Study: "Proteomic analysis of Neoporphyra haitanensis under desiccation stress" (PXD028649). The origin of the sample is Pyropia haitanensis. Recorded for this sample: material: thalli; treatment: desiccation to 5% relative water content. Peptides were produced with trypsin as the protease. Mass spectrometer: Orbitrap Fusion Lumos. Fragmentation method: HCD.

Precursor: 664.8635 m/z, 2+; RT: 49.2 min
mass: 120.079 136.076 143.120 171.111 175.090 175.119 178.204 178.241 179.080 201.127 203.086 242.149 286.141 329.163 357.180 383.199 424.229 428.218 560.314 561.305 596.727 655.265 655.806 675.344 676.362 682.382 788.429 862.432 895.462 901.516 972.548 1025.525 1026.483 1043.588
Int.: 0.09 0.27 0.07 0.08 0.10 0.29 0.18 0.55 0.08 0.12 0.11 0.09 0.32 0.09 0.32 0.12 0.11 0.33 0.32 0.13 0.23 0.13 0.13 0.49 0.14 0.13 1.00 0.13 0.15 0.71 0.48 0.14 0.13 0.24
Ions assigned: y1 +R (175.119), y6 (560.314), y7 +D (675.344), y8 +I (788.429), y9 +I (901.516), y10 +A (972.548), y11 +A (1043.588), b3 +ADV (286.141), b4 +A (357.180), b5 +A (428.218), internal-VAA (242.149)
Suggested sequence: ADVAAIIDAAATAR
Confidence: confident
Formula: C56H97N17O20; Calculated monoisotopic mass: 1327.7096 Da; Mass error: +2.2 ppm; Explained intensity: 57%; From protein: Uncharacterized protein (I4F81_005355, A0ACC3BYY6); Protein positions: 242-255; Measured neutral mass: 1327.712 Da